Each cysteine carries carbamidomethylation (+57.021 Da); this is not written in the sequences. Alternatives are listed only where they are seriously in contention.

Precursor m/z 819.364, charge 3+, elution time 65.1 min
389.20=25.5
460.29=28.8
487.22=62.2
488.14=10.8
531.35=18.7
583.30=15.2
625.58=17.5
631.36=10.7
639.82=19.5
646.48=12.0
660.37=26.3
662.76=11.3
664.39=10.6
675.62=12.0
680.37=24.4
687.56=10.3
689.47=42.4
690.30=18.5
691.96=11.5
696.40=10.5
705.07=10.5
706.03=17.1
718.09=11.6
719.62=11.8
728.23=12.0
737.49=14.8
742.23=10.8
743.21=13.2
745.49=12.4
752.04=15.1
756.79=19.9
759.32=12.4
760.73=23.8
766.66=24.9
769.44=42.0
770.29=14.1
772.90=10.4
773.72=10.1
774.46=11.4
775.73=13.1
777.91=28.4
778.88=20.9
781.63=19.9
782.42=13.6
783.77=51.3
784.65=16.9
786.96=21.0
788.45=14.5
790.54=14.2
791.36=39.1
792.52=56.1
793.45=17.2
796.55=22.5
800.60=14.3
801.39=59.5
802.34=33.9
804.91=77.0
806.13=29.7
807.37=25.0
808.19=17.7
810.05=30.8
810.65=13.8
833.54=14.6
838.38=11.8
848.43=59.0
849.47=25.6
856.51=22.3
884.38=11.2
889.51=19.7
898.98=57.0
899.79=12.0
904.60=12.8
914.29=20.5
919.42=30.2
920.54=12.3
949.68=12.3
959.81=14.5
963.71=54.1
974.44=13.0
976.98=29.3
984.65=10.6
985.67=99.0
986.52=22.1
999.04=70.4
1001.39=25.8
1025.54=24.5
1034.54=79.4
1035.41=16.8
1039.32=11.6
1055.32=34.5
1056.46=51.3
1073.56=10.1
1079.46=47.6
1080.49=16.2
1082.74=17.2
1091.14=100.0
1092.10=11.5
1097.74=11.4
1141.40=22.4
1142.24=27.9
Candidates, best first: {"GFCHLYDGQEAVCAGMEAAITR": "99%"}
PTMs: only the fixed ones
Chemical formula: C103H158N30O34S3
Theoretical neutral mass: 2455.0719 Da
Share of listed intensity explained: 36%
Measured neutral mass: 2455.070 Da
Residues the ladder does not order: G1-A11
Peaks accounted for: y3 (389.20); y4 (460.29); y5 (531.35); b11++ (639.82); y6 (660.37); b12++ (689.47); b13++ (769.44); y7 (791.36); b14++ (804.91); b15++ (833.54); y8 (848.43); y8 isotope (849.47); b16++ (898.98); y9 (919.42); y9 isotope (920.54); b17++ (963.71); b18++ (999.04); b19++ (1034.54); y10 (1079.46); y10 isotope (1080.49); b20++ (1091.14); b21++ (1141.40)

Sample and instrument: Proteolysis: trypsin. Fragmentation was done with CID. Fragment tolerance: 0.5 m/z.